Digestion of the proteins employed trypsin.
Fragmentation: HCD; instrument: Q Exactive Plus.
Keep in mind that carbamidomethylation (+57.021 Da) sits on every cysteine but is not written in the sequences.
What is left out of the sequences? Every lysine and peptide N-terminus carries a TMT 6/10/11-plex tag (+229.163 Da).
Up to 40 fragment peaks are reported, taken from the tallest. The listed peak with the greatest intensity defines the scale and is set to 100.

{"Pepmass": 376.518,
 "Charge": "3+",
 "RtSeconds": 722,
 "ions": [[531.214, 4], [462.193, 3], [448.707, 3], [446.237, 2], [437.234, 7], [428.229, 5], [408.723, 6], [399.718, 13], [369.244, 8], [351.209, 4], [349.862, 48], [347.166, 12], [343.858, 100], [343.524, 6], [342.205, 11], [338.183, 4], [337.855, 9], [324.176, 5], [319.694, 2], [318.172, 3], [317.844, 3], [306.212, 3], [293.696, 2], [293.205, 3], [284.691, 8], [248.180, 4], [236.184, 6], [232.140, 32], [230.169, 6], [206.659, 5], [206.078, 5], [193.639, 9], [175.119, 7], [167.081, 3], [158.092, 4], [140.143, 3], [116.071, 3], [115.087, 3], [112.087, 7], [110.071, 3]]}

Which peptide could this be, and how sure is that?
RLS[Phospho]DDGR [secure]

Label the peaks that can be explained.
R-NH3 immonium (112.087), y_1-NH3 (158.092), y_1 (175.119), b_1++ (193.639), tag ion (230.169), y_2 (232.140), b_3-H3PO4++ (284.691), b_4-H3PO4++ (342.205), prec-H3PO4+++ (343.858), y_3 (347.166), b_5-H3PO4++ (399.718), b_6-H3PO4++ (428.229), b_5++ (448.707), y_4 (462.193), y_5-H3PO4 (531.214)

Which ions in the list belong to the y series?
y1, y2, y3 and y4.

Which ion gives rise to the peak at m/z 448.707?
m/z 448.707 represents b_5++, namely the first 5 residues (RLSDD), charge 2+.

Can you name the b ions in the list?
b1 and b5.

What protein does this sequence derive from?
RAF proto-oncogene serine/threonine-protein kinase (raf1b, Q4V900), residues 40 to 46.